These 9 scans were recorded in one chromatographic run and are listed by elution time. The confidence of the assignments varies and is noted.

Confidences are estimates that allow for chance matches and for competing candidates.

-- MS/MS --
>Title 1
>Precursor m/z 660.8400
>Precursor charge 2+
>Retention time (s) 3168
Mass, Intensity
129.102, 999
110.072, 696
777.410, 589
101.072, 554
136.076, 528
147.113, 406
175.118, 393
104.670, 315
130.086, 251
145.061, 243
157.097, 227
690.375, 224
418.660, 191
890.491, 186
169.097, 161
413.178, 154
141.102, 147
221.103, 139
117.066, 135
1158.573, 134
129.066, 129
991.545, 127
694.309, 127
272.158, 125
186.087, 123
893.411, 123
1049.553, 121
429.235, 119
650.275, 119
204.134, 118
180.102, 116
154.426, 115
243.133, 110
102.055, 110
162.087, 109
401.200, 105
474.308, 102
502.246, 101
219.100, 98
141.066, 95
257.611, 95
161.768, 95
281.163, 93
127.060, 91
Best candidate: SGQGTISSQSGALK
Estimated probability: 0.90
Alternatives: none close
Labelled peaks:
mz,ion
147.113,y1
690.375,y7
777.410,y8
890.491,y9
991.545,y10
145.061,b2
129.102,y1-H2O
130.086,y1-NH3
413.178,b5-H2O
117.066,a2
272.158,int(GTI)
101.072,imm Q

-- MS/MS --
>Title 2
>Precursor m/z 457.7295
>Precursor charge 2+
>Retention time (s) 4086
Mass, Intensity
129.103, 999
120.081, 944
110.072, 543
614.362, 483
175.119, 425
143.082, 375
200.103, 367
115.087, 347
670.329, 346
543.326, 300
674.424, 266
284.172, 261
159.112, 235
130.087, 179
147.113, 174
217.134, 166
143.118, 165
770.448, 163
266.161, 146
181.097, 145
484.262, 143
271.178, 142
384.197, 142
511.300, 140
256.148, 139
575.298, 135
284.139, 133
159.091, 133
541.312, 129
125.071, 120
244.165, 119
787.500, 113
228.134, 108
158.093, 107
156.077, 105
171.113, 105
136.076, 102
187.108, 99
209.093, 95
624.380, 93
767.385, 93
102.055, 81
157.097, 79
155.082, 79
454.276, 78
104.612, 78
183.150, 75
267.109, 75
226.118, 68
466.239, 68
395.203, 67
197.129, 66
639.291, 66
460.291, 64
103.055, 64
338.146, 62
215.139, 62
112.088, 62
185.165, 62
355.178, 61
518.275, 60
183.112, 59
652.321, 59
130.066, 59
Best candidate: FPWAEHK
Estimated probability: 0.65
Alternatives: none close
Labelled peaks:
mz,ion
147.113,y1
284.172,y2
670.329,y5
767.385,y6
384.197,y6++
129.103,y1-H2O
130.087,y1-NH3
266.161,y2-H2O
395.203,y3-H2O
466.239,y4-H2O
652.321,y5-H2O
217.134,a2
338.146,int(AEH)
355.178,int(PWA)
102.055,imm E
110.072,imm H
120.081,imm F
159.091,imm W
Likely interfering peptide: AAGVAGPLTR [z=2] - b2 143.082, y1 175.119, b3 200.103, y5 543.326, y6 614.362, y8 770.448

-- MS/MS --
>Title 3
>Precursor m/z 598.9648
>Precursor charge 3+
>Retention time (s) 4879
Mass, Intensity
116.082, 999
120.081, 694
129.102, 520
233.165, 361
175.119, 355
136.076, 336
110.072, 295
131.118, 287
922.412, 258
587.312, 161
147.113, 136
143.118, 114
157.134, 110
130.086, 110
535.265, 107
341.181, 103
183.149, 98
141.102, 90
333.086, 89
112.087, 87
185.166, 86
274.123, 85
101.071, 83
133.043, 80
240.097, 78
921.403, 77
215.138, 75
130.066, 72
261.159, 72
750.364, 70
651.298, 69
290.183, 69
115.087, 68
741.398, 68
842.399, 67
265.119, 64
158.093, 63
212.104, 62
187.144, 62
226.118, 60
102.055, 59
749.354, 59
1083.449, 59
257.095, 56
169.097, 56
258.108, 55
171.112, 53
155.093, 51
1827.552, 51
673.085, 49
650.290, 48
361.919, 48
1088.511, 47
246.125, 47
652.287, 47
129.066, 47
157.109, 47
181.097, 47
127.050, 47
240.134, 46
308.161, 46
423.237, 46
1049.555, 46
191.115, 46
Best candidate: unidentified

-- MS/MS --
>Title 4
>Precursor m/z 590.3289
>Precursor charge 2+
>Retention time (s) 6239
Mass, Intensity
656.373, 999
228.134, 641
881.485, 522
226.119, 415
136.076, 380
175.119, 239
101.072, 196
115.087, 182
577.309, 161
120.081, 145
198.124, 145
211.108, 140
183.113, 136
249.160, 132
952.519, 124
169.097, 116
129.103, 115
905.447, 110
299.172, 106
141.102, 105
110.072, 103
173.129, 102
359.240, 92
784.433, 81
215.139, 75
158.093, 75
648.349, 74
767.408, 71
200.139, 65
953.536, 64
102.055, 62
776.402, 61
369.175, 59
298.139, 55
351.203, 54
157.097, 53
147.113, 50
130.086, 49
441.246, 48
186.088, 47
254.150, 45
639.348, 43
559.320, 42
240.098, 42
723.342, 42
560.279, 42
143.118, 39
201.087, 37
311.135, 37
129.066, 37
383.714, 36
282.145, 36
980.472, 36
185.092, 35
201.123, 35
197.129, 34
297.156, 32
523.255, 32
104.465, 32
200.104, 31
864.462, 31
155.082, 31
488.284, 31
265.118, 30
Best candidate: none found

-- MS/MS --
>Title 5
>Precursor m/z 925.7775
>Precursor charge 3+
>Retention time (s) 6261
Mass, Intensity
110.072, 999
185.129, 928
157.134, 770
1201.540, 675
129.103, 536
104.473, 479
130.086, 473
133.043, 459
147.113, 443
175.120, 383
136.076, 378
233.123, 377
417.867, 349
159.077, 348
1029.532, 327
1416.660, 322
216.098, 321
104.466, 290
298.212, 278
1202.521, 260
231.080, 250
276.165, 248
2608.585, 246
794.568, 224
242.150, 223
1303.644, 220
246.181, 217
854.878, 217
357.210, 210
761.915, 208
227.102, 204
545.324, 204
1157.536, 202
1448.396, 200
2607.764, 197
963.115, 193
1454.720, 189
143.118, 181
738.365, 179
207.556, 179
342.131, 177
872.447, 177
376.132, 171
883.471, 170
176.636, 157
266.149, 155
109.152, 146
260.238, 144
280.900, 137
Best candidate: no reliable match

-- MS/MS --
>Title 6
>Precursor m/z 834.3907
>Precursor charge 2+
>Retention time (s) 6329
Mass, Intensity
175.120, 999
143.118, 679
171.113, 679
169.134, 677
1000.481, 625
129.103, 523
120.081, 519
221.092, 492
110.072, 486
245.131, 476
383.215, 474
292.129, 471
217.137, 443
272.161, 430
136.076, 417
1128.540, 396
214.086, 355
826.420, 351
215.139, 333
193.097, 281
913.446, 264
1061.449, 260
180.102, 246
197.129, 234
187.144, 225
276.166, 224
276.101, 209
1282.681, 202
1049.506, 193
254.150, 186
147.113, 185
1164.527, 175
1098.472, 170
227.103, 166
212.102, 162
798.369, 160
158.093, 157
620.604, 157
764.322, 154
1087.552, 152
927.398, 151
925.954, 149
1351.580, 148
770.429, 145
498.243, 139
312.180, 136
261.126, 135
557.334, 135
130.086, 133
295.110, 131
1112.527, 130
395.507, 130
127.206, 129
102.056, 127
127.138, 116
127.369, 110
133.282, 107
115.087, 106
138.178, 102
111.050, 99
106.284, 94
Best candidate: no reliable match

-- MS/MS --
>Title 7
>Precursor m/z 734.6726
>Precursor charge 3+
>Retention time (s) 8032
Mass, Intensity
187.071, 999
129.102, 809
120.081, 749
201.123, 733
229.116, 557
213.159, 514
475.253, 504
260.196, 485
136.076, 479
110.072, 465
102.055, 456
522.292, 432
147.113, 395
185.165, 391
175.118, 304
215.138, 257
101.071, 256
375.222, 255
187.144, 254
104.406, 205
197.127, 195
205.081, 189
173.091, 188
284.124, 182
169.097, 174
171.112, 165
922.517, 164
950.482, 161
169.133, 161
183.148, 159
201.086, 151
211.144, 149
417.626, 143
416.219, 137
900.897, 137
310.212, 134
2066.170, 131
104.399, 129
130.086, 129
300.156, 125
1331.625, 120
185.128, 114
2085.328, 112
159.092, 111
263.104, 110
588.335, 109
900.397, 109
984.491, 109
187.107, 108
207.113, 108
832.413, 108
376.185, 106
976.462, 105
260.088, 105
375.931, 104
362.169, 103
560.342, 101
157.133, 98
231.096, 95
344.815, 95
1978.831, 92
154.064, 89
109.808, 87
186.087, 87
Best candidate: unidentified

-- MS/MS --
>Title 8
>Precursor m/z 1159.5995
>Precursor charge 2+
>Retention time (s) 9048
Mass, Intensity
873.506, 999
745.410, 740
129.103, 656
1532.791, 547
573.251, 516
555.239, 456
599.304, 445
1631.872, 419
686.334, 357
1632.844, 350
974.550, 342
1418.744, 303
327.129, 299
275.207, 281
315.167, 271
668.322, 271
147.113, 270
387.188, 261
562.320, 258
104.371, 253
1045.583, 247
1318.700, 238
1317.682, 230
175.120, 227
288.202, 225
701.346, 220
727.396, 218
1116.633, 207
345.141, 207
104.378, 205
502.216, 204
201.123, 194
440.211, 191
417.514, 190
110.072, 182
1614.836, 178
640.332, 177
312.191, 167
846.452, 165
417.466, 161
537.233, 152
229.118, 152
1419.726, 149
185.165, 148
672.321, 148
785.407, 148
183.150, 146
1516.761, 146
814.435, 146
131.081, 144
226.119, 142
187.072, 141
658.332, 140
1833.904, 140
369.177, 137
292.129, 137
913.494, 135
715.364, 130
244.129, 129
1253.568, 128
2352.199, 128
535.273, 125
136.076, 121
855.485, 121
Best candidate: unidentified
A peptide near this m/z would explain some peaks: KADGTLDIVNTSNAATPLTTADK [z=2] - y1 147.113, b3 315.167, y5 535.273, b7 701.346, y7 745.410, b8 814.435, y8 846.452, b9 913.494

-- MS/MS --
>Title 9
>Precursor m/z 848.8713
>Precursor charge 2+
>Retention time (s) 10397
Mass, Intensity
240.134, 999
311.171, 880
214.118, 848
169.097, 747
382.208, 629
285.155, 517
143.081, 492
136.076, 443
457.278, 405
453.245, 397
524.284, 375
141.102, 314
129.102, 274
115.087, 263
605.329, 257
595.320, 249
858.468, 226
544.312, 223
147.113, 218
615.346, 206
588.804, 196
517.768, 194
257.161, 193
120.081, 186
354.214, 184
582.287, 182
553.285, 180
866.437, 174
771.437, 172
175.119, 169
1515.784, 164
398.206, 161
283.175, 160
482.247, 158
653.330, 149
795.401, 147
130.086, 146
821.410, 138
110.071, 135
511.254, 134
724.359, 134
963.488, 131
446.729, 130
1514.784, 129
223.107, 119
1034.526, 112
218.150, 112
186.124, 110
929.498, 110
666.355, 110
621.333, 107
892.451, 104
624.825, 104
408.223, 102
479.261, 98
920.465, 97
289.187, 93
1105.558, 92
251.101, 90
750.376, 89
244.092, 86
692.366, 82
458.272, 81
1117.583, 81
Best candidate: YSESYM(+15.99)DSLPDFVK
Estimated probability: 0.55
Alternatives: none close
Labelled peaks:
mz,ion
147.113,y1
605.329,y5
920.465,y8
251.101,b2
129.102,y1-H2O
130.086,y1-NH3
223.107,a2
120.081,imm F
136.076,imm Y

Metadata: This one is from Bordetella bronchiseptica. The sample: material: cells; medium: Stainer-Scholte medium. The proteins underwent trypsin digestion. Data were collected on Q Exactive.